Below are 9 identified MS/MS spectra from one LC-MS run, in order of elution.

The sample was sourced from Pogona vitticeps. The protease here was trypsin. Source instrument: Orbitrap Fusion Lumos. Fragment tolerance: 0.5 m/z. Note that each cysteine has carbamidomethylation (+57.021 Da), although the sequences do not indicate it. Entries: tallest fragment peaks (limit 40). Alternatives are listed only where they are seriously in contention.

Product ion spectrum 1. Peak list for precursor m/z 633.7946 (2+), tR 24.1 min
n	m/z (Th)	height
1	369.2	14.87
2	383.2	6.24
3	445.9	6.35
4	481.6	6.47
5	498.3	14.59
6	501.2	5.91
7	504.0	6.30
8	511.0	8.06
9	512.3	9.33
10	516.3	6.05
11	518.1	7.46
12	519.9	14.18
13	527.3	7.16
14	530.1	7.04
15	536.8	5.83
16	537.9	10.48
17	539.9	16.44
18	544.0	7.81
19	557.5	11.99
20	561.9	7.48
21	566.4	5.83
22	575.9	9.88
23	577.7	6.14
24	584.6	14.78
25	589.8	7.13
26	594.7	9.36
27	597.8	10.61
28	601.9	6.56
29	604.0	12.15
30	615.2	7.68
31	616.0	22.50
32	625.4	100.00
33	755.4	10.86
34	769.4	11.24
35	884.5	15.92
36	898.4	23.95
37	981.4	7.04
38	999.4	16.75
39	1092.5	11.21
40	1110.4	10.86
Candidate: [-17.0265]-QRDEKEEHGR
Estimated confidence: firm
Fragment assignments: 369.2 = y3+ | 383.2 = b3+ | 498.3 = y4+ | 512.3 = b4+ | 755.4 = y6+ | 769.4 = b6+ | 884.5 = y7+ | 898.4 = b7+ | 981.4 = y8-H2O+ | 999.4 = y8+ | 1092.5 = b9+

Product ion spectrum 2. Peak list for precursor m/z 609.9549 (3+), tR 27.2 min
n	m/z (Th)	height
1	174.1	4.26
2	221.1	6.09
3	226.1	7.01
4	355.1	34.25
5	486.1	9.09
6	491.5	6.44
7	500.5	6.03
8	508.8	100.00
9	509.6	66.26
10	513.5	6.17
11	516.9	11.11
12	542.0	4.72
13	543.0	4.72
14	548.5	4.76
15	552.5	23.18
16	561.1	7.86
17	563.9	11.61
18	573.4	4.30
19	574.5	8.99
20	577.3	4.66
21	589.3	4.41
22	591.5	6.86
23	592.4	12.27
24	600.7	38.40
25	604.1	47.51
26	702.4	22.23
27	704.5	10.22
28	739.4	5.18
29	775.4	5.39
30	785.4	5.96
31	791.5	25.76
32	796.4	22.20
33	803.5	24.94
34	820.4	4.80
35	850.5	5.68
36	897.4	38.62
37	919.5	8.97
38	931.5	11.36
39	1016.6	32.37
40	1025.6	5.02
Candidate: RLSESETKTGSNCSSGK
Estimated confidence: firm
Fragment assignments: 516.9 = b9++ | 563.9 = y11++ | 573.4 = b5+ | 604.1 = precursor-H2O+++ | 702.4 = b6+ | 739.4 = y7+ | 775.4 = a7+ | 785.4 = b7-H2O+ | 796.4 = y8+ | 803.5 = b7+ | 897.4 = y9+ | 931.5 = b8+ | 1025.6 = y10+

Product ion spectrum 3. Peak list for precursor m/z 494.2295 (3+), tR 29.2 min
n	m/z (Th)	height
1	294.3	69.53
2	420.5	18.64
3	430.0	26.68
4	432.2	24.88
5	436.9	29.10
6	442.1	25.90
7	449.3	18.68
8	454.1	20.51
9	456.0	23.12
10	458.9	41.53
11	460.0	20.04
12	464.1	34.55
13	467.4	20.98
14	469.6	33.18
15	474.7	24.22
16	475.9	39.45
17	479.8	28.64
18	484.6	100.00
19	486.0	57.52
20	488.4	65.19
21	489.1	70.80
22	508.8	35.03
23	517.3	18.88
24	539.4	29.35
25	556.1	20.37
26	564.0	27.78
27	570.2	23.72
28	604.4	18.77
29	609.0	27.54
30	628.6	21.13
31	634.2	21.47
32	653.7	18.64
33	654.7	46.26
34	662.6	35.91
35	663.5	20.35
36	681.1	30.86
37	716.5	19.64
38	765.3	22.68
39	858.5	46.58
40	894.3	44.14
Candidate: SCRETMEQGARR
Estimated confidence: firm
Fragment assignments: 294.3 = y5++ | 474.7 = y8++ | 488.4 = precursor-H2O+++ | 539.4 = y9++ | 570.2 = y5-NH3+ | 634.2 = b5+ | 653.7 = b11++ | 716.5 = y6+ | 765.3 = b6+ | 894.3 = b7+

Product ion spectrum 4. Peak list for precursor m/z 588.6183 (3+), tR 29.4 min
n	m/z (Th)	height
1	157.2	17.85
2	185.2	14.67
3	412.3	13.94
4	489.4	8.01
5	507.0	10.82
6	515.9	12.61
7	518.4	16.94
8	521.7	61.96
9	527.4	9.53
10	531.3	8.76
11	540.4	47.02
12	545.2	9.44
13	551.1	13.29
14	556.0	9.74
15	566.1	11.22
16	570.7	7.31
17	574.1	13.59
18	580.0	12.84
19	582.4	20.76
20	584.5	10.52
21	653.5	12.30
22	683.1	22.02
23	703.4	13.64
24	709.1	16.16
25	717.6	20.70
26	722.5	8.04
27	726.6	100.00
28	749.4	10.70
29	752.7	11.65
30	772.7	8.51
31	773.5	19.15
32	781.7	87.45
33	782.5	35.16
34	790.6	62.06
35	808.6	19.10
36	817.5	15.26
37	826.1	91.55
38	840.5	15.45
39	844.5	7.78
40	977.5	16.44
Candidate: LAQSCQVHHYQHQK
Estimated confidence: firm
Fragment assignments: 157.2 = a2+ | 185.2 = b2+ | 412.3 = y3+ | 489.4 = y7++ | 527.4 = y12+++ | 531.3 = b9++ | 540.4 = y4+ | 551.1 = y13+++ | 683.1 = y10++ | 703.4 = y5+ | 717.6 = y11-H2O++ | 726.6 = y11++ | 781.7 = y12-H2O++ | 790.6 = y12++ | 826.1 = y13++ | 840.5 = y6+ | 977.5 = y7+

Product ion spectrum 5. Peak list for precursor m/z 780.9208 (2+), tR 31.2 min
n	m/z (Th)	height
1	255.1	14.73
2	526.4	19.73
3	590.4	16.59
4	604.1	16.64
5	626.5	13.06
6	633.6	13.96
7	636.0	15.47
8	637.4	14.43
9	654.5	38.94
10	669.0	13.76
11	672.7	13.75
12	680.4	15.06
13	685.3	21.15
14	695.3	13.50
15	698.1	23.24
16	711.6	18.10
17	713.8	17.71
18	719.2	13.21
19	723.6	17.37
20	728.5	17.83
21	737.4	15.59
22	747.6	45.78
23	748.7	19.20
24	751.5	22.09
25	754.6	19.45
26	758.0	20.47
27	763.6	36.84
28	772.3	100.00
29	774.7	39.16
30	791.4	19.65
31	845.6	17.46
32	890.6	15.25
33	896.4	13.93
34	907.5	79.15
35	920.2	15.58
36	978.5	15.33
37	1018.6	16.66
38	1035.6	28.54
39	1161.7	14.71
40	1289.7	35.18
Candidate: LAGQRQPGPGAQQPR
Estimated confidence: good
Fragment assignments: 255.1 = y2-NH3+ | 526.4 = b5+ | 626.5 = a6+ | 637.4 = b6-NH3+ | 654.5 = b6+ | 751.5 = b7+ | 772.3 = precursor-H2O++ | 791.4 = b8-NH3+ | 907.5 = y9+ | 1018.6 = y10-NH3+ | 1035.6 = y10+ | 1161.7 = b12+ | 1289.7 = b13+

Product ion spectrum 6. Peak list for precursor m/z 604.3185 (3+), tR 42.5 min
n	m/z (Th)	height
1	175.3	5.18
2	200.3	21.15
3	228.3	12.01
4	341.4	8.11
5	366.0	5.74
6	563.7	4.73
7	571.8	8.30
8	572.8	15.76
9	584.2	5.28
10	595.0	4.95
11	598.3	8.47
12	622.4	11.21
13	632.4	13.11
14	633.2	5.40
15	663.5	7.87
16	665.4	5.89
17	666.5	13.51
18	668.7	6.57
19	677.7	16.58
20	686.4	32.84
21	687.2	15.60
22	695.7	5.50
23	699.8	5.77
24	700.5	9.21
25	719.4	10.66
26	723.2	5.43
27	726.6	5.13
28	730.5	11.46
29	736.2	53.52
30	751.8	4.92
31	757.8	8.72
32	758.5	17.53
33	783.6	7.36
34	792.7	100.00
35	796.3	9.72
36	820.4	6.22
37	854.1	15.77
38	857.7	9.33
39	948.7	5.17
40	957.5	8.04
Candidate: NILVQTPEADSPQSRR
Estimated confidence: good
Fragment assignments: 175.3 = y1+ | 200.3 = a2+ | 228.3 = b2+ | 341.4 = b3+ | 366.0 = y6++ | 571.8 = y10++ | 622.4 = y11++ | 677.7 = y12-H2O++ | 686.4 = y12++ | 730.5 = y6+ | 736.2 = y13++ | 783.6 = y14-H2O++ | 792.7 = y14++ | 948.7 = b9-H2O+

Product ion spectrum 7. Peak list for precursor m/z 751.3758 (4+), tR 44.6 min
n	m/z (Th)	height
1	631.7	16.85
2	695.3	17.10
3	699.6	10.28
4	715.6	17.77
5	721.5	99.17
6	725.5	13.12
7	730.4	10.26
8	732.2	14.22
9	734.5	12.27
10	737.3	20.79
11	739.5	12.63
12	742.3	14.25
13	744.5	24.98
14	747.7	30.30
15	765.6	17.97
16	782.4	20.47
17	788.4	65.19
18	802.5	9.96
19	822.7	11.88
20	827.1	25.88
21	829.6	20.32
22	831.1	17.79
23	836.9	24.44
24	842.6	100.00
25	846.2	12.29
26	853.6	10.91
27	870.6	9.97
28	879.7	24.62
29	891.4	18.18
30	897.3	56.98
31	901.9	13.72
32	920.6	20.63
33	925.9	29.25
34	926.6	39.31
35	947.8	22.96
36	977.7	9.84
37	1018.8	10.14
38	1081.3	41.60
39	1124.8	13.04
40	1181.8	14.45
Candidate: AGVSYYNSPGLHVQHMGPSHGITRPSPR
Estimated confidence: good
Fragment assignments: 721.5 = y20+++ | 737.3 = b7-H2O+ or b14++ | 765.6 = y14++ | 788.4 = y22+++ | 829.6 = y15++ | 842.6 = y23+++ | 897.3 = y24+++ | 947.8 = y17++ | 1081.3 = y20++ | 1124.8 = y21++ | 1181.8 = y22++

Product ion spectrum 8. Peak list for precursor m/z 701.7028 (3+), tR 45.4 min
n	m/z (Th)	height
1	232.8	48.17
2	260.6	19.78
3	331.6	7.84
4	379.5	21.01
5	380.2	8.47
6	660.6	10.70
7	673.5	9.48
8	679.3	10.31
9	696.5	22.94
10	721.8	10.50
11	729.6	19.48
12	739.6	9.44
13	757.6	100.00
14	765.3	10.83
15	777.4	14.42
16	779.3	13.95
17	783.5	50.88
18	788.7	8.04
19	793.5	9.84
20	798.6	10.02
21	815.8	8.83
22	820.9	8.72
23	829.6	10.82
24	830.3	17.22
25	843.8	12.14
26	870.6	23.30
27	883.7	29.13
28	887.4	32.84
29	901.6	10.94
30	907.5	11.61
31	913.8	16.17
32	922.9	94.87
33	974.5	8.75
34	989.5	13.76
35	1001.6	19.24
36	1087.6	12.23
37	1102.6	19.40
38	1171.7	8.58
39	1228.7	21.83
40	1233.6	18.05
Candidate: CVADTVTKGGIMIPEKAQGK
Estimated confidence: firm
Fragment assignments: 379.5 = y7++ | 679.3 = y13++ | 729.6 = y14++ | 757.6 = y7+ | 779.3 = y15++ | 829.6 = y16++ | 870.6 = y8+ | 887.4 = y17++ | 913.8 = y18-H2O++ | 922.9 = y18++ | 989.5 = b10+ | 1001.6 = y9+ | 1102.6 = b11+ | 1171.7 = y11+ | 1228.7 = y12+ | 1233.6 = b12+

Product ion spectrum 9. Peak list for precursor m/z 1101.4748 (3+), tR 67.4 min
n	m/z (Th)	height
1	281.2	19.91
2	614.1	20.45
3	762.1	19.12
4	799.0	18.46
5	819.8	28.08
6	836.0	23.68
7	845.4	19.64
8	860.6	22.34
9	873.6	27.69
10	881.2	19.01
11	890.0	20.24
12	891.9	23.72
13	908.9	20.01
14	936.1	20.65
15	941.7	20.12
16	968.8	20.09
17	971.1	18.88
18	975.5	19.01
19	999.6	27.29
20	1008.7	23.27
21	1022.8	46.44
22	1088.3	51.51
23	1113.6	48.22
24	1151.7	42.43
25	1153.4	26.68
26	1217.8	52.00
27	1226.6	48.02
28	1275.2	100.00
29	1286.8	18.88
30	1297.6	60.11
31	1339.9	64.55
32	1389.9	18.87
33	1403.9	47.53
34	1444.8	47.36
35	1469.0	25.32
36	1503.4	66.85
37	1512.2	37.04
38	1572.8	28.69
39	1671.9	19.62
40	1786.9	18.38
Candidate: KYGGITSYENIAFQVDKEMEEDEEESMM
Estimated confidence: good
Fragment assignments: 281.2 = y2+ | 614.1 = b11++ | 936.1 = b24+++ | 999.6 = b9+ | 1022.8 = b18++ | 1088.3 = b19++ | 1113.6 = b10+ | 1226.6 = b11+ | 1297.6 = b12+ | 1403.9 = b24++ | 1444.8 = b13+ | 1572.8 = b14+ | 1671.9 = b15+ | 1786.9 = b16+